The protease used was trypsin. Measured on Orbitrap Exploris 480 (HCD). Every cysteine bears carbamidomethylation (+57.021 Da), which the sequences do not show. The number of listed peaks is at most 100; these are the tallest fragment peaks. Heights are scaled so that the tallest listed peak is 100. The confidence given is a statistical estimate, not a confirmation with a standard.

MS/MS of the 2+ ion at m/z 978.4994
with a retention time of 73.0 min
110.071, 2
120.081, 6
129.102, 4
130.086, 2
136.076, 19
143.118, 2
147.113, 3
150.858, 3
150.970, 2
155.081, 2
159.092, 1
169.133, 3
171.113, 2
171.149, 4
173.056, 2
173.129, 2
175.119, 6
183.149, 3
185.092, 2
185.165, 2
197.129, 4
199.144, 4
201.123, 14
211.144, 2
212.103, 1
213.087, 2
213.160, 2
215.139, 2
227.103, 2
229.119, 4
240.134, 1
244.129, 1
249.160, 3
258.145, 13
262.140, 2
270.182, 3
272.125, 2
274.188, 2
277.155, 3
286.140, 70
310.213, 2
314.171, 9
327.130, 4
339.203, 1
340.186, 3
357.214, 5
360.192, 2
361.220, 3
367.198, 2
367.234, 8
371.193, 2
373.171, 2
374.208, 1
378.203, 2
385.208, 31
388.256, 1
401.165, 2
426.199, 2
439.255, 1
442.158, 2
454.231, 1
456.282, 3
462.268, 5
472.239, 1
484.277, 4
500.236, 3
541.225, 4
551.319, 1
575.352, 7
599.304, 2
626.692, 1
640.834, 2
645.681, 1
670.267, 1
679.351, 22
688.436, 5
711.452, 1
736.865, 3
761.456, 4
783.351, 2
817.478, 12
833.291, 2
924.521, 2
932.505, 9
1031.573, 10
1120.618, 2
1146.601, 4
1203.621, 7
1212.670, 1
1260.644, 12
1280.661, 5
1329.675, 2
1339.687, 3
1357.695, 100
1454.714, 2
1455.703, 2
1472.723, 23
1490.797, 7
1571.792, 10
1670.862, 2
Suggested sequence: DGIVVDPGGDVDEILTSVR 99%
Chemical formula: C83H138N22O32
Calculated monoisotopic mass: 1954.9848 Da
Bonds covered: 17 of 18
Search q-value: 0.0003
Fragment assignments: 1357.695 y13 | 286.140 b3 | 385.208 b4 | 1472.723 y14 | 679.351 y13 2+ | 258.145 a3 | 1260.644 y12 | 817.478 y7 | 1031.573 y9 | 1571.792 y15 | 314.171 VVD internal | 932.505 y8 | 575.352 y5 | 1203.621 y11 | 175.119 y1 | 462.268 y4 | 688.436 y6 | 357.214 a4 | 171.149 VV-CO internal | 327.130 DPGG internal | 484.277 b5 | 197.129 LT-H2O internal | 541.225 PGGDVD internal | 1146.601 y10 | 199.144 VV internal | 361.220 y3 | 456.282 a5 | 1339.687 y13-H2O | 736.865 y14 2+ | 270.182 GIV internal | 171.113 GI internal | 213.160 IV internal | 185.165 IV-CO internal | 1455.703 y14-NH3 | 143.118 GI-CO internal | 173.056 b2 | 599.304 b6 | 272.125 GDV internal | 426.199 PGGDV internal | 1454.714 y14-H2O | 155.081 PG internal | 1670.862 y16 | 185.092 DP-CO internal | 213.087 DP internal | 367.198 b4-H2O | 274.188 y2 | 215.139 LT internal | 212.103 PGG internal